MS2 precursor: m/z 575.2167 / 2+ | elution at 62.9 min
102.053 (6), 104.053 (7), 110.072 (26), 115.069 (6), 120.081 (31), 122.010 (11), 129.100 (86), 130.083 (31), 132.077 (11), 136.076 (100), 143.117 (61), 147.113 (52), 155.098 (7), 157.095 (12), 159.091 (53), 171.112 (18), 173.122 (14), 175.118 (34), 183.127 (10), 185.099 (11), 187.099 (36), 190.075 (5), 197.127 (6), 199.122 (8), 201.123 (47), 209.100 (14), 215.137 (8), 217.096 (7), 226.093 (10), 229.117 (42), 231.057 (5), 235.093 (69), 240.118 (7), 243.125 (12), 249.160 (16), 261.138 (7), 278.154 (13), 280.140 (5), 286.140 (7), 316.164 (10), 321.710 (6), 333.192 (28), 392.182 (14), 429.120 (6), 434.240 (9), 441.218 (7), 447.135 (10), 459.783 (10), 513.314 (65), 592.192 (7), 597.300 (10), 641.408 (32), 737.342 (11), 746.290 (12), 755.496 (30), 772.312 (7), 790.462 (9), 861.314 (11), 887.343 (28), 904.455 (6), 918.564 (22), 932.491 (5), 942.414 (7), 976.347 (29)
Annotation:
m/z 147.11: y1 +K
m/z 278.15: y2 +M
m/z 441.22: y3 +Y
m/z 772.31: y6 +DDT
m/z 887.34: y7 +D
m/z 122.01: a1
m/z 235.09: a2
m/z 447.14: DDDT internal
m/z 104.05: immonium M
m/z 136.08: immonium Y
Leading candidate: C(mmts)LDDDTYMK
Probability correct: 0.98
Mods: methylthio (MMTS) blocking on C1
Chemical formula: C46H72N10O18S3
Calculated monoisotopic mass: 1148.4188 Da
Mass error: +0.0 ppm
Matched intensity: 23%
Backbone bonds with an ion: 5 of 8
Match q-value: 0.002
Observed mass: 1148.419 Da
Stretches of unproven order: C1-L2, D4-T6

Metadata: The sample originates from Gallus gallus. Digest: trypsin. Instrument = Q Exactive.